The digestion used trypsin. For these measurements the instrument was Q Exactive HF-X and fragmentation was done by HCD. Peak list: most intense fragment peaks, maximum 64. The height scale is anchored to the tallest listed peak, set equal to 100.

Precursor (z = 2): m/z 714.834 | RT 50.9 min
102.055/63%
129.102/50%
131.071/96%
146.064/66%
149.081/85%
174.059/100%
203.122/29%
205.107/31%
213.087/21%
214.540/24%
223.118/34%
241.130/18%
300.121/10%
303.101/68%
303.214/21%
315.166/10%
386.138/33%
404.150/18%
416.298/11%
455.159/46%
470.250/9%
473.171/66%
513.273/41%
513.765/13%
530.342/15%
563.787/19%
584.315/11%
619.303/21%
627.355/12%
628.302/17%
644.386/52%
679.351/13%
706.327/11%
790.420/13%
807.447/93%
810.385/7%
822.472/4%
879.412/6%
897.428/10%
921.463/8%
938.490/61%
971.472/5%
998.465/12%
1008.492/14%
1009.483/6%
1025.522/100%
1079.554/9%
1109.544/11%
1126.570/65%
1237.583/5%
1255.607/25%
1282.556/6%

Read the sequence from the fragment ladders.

A precursor at m/z 714.834 with charge 2+ means a neutral mass of 1427.653 Da.

y series read C-terminus first; origin at water plus a proton (19.018):
y2 303.214: +284.196 = maybe K + R; order not shown
y3 416.298: +113.084 = L/I
y4 530.342: +114.044 = N
y5 644.386: +114.044 = N
y6 807.447: +163.061 = Y
y7 938.490: +131.043 = M
y8 1025.522: +87.032 = S
y9 1126.570: +101.048 = T
y10 1255.607: +129.037 = E
Gap from the last y ion to MH+: 173.05 = M with the terminal +42.01

With a proton (1.007) as the starting point, the b ladder from the N-terminus reads:
b1 174.059: +173.052 = M with the terminal +42.01
b2 303.101: +129.042 = E
b3 404.150: +101.049 = T
b 1282.556: +878.406 = an unresolved gap
MH+ - H2O - last b ion: 128.09 = K

Across the two ladders, b 1282.556 to the complement of y 303.214: 156.10 = R

Matched peptide: [Acetyl]-METSMYNNLRK. Calculated mass: 1427.654 Da. The steps do not tell L from I, so the letters chosen there are not shown by the ladders.

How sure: 99%
Assignments: 303.21 = y2, 416.30 = y3, 530.34 = y4, 644.39 = y5, 807.45 = y6, 938.49 = y7, 1025.52 = y8, 1126.57 = y9, 563.79 = y9 2+, 1255.61 = y10, 174.06 = b1, 303.10 = b2, 404.15 = b3, 1282.56 = b10, 129.10 = y1-H2O, 627.36 = y5-NH3, 790.42 = y6-NH3, 921.46 = y7-NH3, 1008.49 = y8-NH3, 1109.54 = y9-NH3, 619.30 = y10-H2O 2+, 386.14 = b3-H2O, 473.17 = b4-H2O, 146.06 = a1, 706.33 = parent-NH3 2+, 102.06 = E immonium